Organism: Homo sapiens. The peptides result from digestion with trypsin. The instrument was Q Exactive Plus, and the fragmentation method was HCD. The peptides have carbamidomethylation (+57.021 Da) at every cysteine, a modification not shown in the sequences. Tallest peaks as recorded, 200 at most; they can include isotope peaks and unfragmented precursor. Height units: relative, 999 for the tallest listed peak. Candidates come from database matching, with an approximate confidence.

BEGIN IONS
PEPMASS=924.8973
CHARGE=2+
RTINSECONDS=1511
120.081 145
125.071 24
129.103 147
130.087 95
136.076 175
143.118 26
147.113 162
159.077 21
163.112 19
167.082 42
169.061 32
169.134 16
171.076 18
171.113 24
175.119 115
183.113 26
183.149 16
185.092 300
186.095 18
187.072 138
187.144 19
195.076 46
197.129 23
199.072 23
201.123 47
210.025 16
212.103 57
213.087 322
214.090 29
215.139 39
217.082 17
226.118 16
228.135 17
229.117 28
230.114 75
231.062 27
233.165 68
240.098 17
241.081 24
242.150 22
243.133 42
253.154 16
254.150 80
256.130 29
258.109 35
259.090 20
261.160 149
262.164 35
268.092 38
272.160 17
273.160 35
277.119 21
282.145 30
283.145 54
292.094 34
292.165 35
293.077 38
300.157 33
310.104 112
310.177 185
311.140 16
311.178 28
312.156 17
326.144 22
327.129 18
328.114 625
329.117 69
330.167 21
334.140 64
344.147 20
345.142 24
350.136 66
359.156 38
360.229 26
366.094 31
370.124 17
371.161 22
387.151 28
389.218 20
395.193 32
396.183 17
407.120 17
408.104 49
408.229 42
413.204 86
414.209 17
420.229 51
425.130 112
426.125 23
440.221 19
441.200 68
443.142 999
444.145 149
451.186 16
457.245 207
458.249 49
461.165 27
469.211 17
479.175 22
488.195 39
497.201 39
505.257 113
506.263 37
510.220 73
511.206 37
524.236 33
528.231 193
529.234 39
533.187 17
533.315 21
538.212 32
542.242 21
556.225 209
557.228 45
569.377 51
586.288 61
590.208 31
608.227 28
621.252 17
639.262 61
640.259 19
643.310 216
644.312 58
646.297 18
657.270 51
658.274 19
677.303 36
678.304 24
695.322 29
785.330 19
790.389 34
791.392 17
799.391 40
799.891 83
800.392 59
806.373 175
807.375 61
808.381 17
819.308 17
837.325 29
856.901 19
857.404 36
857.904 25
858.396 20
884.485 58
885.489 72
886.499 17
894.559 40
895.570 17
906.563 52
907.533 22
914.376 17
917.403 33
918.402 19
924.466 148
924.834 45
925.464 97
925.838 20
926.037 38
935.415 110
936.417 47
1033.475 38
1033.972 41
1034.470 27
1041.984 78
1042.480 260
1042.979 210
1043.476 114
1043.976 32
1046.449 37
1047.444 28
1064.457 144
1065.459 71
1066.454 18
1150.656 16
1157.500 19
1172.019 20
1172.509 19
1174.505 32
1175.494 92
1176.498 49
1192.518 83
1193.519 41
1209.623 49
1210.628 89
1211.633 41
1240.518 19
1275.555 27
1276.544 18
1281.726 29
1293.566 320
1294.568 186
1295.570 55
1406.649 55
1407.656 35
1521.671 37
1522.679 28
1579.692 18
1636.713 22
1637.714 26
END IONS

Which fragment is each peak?
147.11 -> y1 | 310.18 -> y2 | 457.25 -> y3 | 586.29 -> y4 | 643.31 -> y5 | 806.37 -> y6 | 935.42 -> y7 | 1064.46 -> y8 | 1192.52 -> y9 | 1293.57 -> y10 | 1406.65 -> y11 | 1521.67 -> y12 | 1636.71 -> y13 | 213.09 -> b2 | 328.11 -> b3 | 443.14 -> b4 | 556.23 -> b5 | 657.27 -> b6 | 785.33 -> b7 | 914.38 -> b8 | 129.10 -> y1-18 | 130.09 -> y1-17 | 292.17 -> y2-18 | 440.22 -> y3-17 | 917.40 -> y7-18 | 1046.45 -> y8-18 | 1174.51 -> y9-18 | 1175.49 -> y9-17 | 1275.56 -> y10-18 | 695.32 -> y11-17^2 | 195.08 -> b2-18 | 310.10 -> b3-18 | 425.13 -> b4-18 | 538.21 -> b5-18 | 639.26 -> b6-18 | 185.09 -> a2 | 528.23 -> a5 | 159.08 -> int GE-28 | 169.06 -> int GE-18 | 187.07 -> int GE | 187.14 -> int IT-28 | 197.13 -> int IT-18 | 201.12 -> int DI-28 | 212.10 -> int TQ-18 | 215.14 -> int IT | 229.12 -> int DI | 230.11 -> int TQ | 231.06 -> int DD | 240.10 -> int QE-18 | 258.11 -> int QE | 277.12 -> int EF | 283.15 -> int FY-28 | 311.14 -> int FY | 312.16 -> int DIT-18 | 330.17 -> int DIT | 334.14 -> int GEF | 344.15 -> int DDI | 350.14 -> int EYG | 359.16 -> int TQE | 387.15 -> int QEE | 441.20 -> int PDDI | 479.18 -> int EEYG | 497.20 -> int YGEF | 120.08 -> immonium F | 136.08 -> immonium Y | 186.10 -> a2+i | 214.09 -> b2+i | 311.18 -> y2+i | 329.12 -> b3+i | 444.15 -> b4+i | 458.25 -> y3+i | 529.23 -> a5+i | 557.23 -> b5+i | 640.26 -> b6-18+i | 644.31 -> y5+i | 658.27 -> b6+i | 807.38 -> y6+i | 808.38 -> y6+2i | 918.40 -> y7-18+i | 936.42 -> y7+i | 1047.44 -> y8-18+i | 1065.46 -> y8+i | 1066.45 -> y8+2i | 1176.50 -> y9-17+i | 1193.52 -> y9+i | 1294.57 -> y10+i | 1295.57 -> y10+2i | 1407.66 -> y11+i | 1522.68 -> y12+i | 1637.71 -> y13+i

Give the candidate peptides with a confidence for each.
  N(deam)PDDITQEEYGEFYK - high

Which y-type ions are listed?
y1, y2, y3, y4, y5, y6, y7, y8, y9, y10, y11, y12 and y13.

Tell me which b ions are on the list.
b2, b3, b4, b5, b6, b7 and b8.

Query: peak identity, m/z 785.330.
m/z 785.330 represents b7, namely the first 7 residues (NPDDITQ), charge 1+.

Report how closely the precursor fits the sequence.
Using the theoretical m/z of 924.8942, one obtains an error of +3.4 ppm.